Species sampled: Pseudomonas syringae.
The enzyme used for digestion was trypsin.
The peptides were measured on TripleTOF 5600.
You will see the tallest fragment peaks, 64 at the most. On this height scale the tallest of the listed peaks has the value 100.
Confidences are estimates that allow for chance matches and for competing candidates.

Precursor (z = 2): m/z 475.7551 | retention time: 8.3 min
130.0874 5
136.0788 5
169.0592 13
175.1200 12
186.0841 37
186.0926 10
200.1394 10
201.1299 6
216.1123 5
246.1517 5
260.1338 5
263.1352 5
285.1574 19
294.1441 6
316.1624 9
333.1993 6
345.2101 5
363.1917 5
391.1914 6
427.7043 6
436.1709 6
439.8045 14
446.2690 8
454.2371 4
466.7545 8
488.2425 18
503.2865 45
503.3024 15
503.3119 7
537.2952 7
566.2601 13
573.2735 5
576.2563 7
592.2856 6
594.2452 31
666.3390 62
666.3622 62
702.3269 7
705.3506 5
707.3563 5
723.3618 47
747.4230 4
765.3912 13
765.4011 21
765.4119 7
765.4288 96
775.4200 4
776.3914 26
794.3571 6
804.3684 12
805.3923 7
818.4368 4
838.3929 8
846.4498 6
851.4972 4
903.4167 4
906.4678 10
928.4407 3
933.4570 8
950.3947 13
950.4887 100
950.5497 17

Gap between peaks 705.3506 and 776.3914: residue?
Difference 71.0408, in line with alanine (A) (residue mass 71.0371).

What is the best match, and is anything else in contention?
#1 GQVYGLSAR, probability 98%

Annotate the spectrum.
y1 175.1200; y2 246.1517; y4 446.2690; y5 503.2865; y6 666.3622; y7 765.4288; b2 186.0841; b3 285.1574; b7 705.3506; b8 776.3914; y3-NH3 316.1624; y7-H2O 747.4230; b2-NH3 169.0592; precursor-H2O^2+ 466.7545